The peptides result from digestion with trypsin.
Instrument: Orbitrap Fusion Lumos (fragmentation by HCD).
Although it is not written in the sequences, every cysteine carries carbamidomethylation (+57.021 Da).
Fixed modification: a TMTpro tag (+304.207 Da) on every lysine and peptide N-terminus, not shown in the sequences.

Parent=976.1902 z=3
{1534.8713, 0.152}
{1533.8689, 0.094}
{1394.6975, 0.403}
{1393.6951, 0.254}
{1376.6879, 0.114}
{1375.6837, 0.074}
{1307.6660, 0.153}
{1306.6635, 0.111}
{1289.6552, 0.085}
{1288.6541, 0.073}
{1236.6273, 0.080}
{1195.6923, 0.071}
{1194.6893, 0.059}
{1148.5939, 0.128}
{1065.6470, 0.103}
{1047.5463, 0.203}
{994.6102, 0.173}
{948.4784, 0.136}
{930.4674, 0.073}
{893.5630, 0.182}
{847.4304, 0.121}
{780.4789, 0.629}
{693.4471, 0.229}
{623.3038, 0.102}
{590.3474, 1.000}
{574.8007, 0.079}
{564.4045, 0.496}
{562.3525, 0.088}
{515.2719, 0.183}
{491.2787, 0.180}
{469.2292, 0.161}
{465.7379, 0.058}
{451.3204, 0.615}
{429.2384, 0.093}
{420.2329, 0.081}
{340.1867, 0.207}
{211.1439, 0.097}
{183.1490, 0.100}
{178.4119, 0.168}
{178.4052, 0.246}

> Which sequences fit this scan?
GEVPCTVTSASPLEEATLSELK
Certainty: 0.99

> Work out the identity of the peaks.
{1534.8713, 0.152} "y11 13C"
{1533.8689, 0.094} "y11"
{1394.6975, 0.403} "b11 13C"
{1393.6951, 0.254} "b11"
{1376.6879, 0.114} "b11-H2O 13C"
{1375.6837, 0.074} "b11-H2O"
{1307.6660, 0.153} "b10 13C"
{1306.6635, 0.111} "b10"
{1289.6552, 0.085} "b10-H2O 13C"
{1288.6541, 0.073} "b10-H2O"
{1236.6273, 0.080} "?"
{1195.6923, 0.071} "y8 13C"
{1194.6893, 0.059} "y8"
{1148.5939, 0.128} "b8"
{1065.6470, 0.103} "y7"
{1047.5463, 0.203} "b7"
{994.6102, 0.173} "y6"
{948.4784, 0.136} "b6"
{930.4674, 0.073} "b6-H2O"
{893.5630, 0.182} "y5"
{847.4304, 0.121} "b5"
{780.4789, 0.629} "y4"
{693.4471, 0.229} "y3"
{623.3038, 0.102} "?"
{590.3474, 1.000} "b3"
{574.8007, 0.079} "?"
{564.4045, 0.496} "y2"
{562.3525, 0.088} "a3"
{515.2719, 0.183} "?"
{491.2787, 0.180} "b2"
{469.2292, 0.161} "internal-PLEE"
{465.7379, 0.058} "?"
{451.3204, 0.615} "y1"
{429.2384, 0.093} "?"
{420.2329, 0.081} "?"
{340.1867, 0.207} "internal-PLE"
{211.1439, 0.097} "internal-PL"
{183.1490, 0.100} "internal-PL-CO"
{178.4119, 0.168} "?"
{178.4052, 0.246} "?"

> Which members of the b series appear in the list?
b2, b3, b5, b6, b7, b8, b10 and b11.

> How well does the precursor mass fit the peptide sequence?
The mass error is -0.5 ppm, as the calculated m/z is 976.1907.

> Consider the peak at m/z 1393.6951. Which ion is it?
The peak at m/z 1393.6951 comes from b11, that is, the first 11 residues (GEVPCTVTSAS), charge 1+.